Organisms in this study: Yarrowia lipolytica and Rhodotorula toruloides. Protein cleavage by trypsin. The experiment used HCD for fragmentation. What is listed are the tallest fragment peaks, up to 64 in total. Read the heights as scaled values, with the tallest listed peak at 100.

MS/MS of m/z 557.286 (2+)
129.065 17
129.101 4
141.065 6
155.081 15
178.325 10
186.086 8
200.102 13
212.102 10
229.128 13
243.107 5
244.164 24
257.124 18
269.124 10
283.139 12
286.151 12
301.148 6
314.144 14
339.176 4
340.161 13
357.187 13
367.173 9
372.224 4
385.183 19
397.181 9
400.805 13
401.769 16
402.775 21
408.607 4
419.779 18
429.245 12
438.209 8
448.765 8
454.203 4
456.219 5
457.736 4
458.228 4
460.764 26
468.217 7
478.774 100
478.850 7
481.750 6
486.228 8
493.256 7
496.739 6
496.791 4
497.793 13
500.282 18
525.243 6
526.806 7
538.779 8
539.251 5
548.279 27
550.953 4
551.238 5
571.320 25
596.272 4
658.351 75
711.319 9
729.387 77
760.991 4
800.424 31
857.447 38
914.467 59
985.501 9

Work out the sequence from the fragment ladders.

The precursor sits at m/z 557.286 with charge 2+, so the neutral mass is 1112.557 Da.

y ions in order from the C-terminus, measured from water plus a proton (19.018):
y2 244.164: +225.146 = a gap consistent with K + P
y ion 372.224: +128.060 = a gap consistent with Q, or A + G
y ion 429.245: +57.021 = G
y ion 500.282: +71.037 = A
y ion 571.320: +71.038 = A
y ion 658.351: +87.031 = S
y ion 729.387: +71.036 = A
y ion 800.424: +71.037 = A
y ion 857.447: +57.023 = G
y ion 914.467: +57.020 = G
y ion 985.501: +71.034 = A
Delta mass, final y ion to intact peptide (MH+): 128.06 = a gap consistent with Q, or A + G

b fragments, read from the N-terminus, starting with one proton (1.007):
b ion 129.065: +128.058 = a gap consistent with Q, or A + G
b ion 200.102: +71.037 = A
b ion 257.124: +57.022 = G
b ion 314.144: +57.020 = G
b ion 385.183: +71.039 = A
b ion 456.219: +71.036 = A

The steps fix [128.058]AGGAASAAG[128.060][225.146], where a mass stands for residues that they leave open.

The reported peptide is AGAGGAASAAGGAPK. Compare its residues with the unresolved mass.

- AG: calculated 128.059, observed 128.058
- GA: calculated 128.059, observed 128.060
- PK: calculated 225.148, observed 225.146
The peptide's calculated mass is 1112.557 Da.

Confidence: 0.99
Marked peaks:
244.164,y2 +PK
372.224,y4 +GA
429.245,y5 +G
500.282,y6 +A
571.320,y7 +A
658.351,y8 +S
729.387,y9 +A
800.424,y10 +A
857.447,y11 +G
914.467,y12 +G
457.736,y12^2
985.501,y13 +A
493.256,y13^2
129.065,b2 +AG
200.102,b3 +A
257.124,b4 +G
314.144,b5 +G
385.183,b6 +A
456.219,b7 +A
129.101,y1-H2O
367.173,b6-H2O
438.209,b7-H2O
525.243,b8-H2O
596.272,b9-H2O
229.128,a4
286.151,a5
357.187,a6
548.279,parent-H2O^2
186.086,internal GAG
243.107,internal GAGG
283.139,internal GGAP
301.148,internal AASA